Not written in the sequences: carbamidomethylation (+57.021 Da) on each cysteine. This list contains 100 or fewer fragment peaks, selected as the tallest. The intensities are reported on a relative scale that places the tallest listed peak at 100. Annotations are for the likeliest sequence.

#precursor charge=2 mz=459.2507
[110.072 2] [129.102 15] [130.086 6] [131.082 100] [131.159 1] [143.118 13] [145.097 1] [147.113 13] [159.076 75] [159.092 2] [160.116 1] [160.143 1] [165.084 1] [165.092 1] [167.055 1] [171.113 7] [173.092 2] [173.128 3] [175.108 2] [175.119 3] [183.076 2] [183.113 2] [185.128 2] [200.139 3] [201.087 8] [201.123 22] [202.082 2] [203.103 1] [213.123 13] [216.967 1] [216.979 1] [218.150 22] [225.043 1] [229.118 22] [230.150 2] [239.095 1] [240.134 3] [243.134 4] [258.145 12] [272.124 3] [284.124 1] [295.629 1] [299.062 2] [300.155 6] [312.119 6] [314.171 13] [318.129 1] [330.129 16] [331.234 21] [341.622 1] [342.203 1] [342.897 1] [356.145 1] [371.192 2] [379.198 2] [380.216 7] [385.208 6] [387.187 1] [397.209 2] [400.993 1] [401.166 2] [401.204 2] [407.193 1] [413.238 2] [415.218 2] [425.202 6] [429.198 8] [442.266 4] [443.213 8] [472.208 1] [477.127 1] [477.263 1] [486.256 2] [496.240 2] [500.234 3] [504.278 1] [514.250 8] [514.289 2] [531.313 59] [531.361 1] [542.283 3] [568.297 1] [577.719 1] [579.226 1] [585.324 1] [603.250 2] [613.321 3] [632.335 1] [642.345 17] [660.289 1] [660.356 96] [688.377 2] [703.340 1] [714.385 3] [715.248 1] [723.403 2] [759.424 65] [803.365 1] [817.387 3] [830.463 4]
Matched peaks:
- 129.102: y1-H2O
- 130.086: y1-NH3
- 131.082: a2
- 143.118: internal AV-CO
- 147.113: y1
- 159.076: b2
- 171.113: internal AV
- 173.092: internal EA-CO
- 183.076: internal EA-H2O
- 185.128: internal LA
- 200.139: y2-H2O
- 201.087: internal EA
- 201.123: y2-NH3
- 218.150: y2
- 229.118: internal VE
- 230.150: a3
- 240.134: b3-H2O
- 243.134: internal EL
- 258.145: b3
- 300.155: internal AVE
- 312.119: internal EAE-H2O
- 314.171: internal AEL
- 330.129: internal EAE
- 331.234: y3
- 371.192: internal AVEA
- 380.216: y7(2+)
- 385.208: internal AELA
- 387.187: b4
- 429.198: internal VEAE
- 442.266: y4-H2O
- 443.213: internal EAEL
- 514.289: y5-NH3
- 531.313: y5
- 642.345: y6-H2O
- 660.356: y6
- 759.424: y7
- 830.463: y8
Sequence: SAVEAELAK
Conf.: 99%
Other contenders: none close
Modifications: none; Mass error: +0.3 ppm; Share of listed intensity explained: 84%; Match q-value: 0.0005; Protein match: non-chaperonin molecular chaperone ATPase (A0A0F7ST05); Observed mass: 916.487 Da

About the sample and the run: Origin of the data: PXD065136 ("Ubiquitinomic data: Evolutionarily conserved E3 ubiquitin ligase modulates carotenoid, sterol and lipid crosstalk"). Sample origin: Phaffia rhodozyma. Experimental condition: strain: CBS 6938; material: cells; time: 12 h culture; extract: K-ε-GG ubiquitin remnant peptide enrichment. The proteins underwent trypsin digestion. Acquired on Q Exactive HF-X with HCD.